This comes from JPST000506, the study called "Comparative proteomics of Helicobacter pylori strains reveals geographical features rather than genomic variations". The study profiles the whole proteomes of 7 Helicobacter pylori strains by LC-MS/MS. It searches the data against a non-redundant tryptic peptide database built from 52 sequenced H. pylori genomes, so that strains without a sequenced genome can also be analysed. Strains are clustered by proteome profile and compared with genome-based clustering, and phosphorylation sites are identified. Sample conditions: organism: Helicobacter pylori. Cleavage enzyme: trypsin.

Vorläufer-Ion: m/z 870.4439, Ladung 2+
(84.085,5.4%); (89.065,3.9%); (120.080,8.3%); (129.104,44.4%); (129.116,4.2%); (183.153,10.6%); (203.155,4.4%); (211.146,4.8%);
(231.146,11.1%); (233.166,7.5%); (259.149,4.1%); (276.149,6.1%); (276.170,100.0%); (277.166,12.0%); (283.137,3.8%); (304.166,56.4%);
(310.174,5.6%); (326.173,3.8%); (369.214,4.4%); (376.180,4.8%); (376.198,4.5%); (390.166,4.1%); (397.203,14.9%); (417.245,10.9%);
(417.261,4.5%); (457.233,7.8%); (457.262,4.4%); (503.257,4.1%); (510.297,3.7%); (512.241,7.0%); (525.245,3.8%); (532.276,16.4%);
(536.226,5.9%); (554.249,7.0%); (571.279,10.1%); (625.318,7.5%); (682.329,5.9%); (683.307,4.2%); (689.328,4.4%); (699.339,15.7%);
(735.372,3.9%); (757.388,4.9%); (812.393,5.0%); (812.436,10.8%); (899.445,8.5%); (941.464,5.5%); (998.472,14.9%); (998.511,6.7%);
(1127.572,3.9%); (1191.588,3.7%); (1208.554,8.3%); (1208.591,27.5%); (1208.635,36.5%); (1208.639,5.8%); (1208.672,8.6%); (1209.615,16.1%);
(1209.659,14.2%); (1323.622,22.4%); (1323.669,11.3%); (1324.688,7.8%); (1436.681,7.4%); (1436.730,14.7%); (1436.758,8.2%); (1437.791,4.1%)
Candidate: [+57.0215]-VFLDPLGEIQNFYK
Estimated confidence: 0.70
Could also be: -
Neutral mass: 1738.873 Da
Ion assignments:
276.170 → a2+
304.166 → b2+
129.104 → a1+
1208.635 → y10+
532.276 → b4+
699.339 → y5+
397.203 → internal PLGE
1436.730 → y12+
1323.669 → y11+
417.245 → b3+
812.436 → y6+
571.279 → y4+
120.080 → immonium F
998.511 → y8+
682.329 → y5-NH3+
310.174 → y2+
941.464 → y7+
503.257 → internal IQNF
1191.588 → y10-NH3+